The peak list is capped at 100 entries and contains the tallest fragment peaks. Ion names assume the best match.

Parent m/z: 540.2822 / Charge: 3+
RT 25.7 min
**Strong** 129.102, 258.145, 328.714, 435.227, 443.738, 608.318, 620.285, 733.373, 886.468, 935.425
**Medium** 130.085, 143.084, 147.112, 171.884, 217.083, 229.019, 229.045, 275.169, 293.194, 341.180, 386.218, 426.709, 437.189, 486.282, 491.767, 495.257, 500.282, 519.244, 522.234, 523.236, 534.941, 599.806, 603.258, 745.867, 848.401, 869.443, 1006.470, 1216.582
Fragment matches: y1 (147.112), y2 (275.169), y4 (519.244), y5 (620.285), y6 (733.373), y7 (848.401), y8 (935.425), y9 (1006.470), y13(2+) (745.867), b8 (886.468), b8(2+) (443.738), b9(2+) (500.282), b11(2+) (608.318), y1-H2O (129.102), y1-NH3 (130.085), y2-NH3 (258.145), y5-NH3 (603.258), b8-NH3 (869.443), b8-NH3(2+) (435.227), b9-NH3(2+) (491.767), b11-NH3(2+) (599.806), TD internal (217.083)
Best hit: KQRSLASDITDEQK
Conf.: 99%
Mods: none; Theoretical neutral mass: 1617.8322 Da; Error: -4.6 ppm; Organism: Homo sapiens; Precursor neutral mass: 1617.825 Da; Residues whose order the peaks leave open: Q2-L5

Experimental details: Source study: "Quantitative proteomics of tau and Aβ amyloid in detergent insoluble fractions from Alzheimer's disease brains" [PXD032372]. The sample originates from Homo sapiens. Proteolysis was carried out with Lys-N. Recorded with HCD fragmentation (instrument: Orbitrap Eclipse).